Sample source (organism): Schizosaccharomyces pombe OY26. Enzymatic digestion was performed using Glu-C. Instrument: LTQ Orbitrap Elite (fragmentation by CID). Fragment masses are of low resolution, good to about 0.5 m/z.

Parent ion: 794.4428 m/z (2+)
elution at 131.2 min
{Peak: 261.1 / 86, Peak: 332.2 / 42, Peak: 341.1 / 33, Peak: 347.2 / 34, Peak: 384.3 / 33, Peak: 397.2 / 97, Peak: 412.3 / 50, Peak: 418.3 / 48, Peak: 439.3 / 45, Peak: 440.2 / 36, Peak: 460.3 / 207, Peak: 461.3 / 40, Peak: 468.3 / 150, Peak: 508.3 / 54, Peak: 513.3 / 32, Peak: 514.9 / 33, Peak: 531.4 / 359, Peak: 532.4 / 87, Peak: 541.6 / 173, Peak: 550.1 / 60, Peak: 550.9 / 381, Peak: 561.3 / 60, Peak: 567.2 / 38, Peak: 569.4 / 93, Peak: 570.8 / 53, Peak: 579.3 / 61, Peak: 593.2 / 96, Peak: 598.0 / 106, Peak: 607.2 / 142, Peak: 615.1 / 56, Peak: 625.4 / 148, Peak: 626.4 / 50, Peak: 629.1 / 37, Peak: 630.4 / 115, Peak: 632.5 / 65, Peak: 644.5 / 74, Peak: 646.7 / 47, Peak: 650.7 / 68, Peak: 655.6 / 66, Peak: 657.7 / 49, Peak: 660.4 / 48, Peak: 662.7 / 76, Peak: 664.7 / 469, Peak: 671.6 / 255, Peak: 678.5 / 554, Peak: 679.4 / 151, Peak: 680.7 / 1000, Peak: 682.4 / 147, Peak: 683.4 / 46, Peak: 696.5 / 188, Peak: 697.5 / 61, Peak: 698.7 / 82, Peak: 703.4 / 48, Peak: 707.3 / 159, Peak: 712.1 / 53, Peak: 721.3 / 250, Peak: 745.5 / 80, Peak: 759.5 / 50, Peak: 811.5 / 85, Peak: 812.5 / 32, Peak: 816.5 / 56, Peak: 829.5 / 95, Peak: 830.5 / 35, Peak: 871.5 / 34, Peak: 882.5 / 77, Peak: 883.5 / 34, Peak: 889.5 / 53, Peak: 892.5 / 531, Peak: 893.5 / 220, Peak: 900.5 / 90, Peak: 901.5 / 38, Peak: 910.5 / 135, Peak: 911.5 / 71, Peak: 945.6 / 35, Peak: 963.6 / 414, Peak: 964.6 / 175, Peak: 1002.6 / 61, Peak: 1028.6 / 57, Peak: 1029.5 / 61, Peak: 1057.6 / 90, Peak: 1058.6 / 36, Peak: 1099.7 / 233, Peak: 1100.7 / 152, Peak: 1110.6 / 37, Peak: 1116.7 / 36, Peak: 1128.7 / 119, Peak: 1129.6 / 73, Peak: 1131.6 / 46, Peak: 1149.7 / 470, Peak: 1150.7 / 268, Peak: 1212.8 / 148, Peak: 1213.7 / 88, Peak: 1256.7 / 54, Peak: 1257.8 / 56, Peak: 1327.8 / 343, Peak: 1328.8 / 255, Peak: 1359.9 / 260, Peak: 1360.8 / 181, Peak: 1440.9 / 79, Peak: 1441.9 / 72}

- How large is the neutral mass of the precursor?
  A neutral mass of 1586.871 Da follows from (m/z − 1.00728) × 2.

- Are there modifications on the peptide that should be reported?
  None.

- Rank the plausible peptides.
  VEPIWATIFAKALE
Confidence: high
Other contenders: nothing close

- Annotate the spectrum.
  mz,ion
261.1,y2
332.2,y3
439.3,b4
460.3,y4
461.3,y4 iso1
513.3,y5-H2O
531.4,y5
532.4,y5 iso1
625.4,b5
626.4,b5 iso1
660.4,y6-H2O
664.7,b12++
678.5,y6
679.4,y6 iso1
680.7,y12++
696.5,b6
697.5,b6 iso1
882.5,a8
892.5,y8
893.5,y8 iso1
910.5,b8
911.5,b8 iso1
945.6,y9-H2O
963.6,y9
964.6,y9 iso1
1057.6,b9
1058.6,b9 iso1
1110.6,b10-H2O
1128.7,b10
1129.6,b10 iso1
1131.6,y10-H2O
1149.7,y10
1150.7,y10 iso1
1256.7,b11
1327.8,b12
1328.8,b12 iso1
1359.9,y12
1360.8,y12 iso1
1440.9,b13
1441.9,b13 iso1

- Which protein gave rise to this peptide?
  Large ribosomal subunit protein P1B (rpp102, P17477), residues 38 to 51; number of other genes with the same peptide: 2.

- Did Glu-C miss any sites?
  The peptide contains none.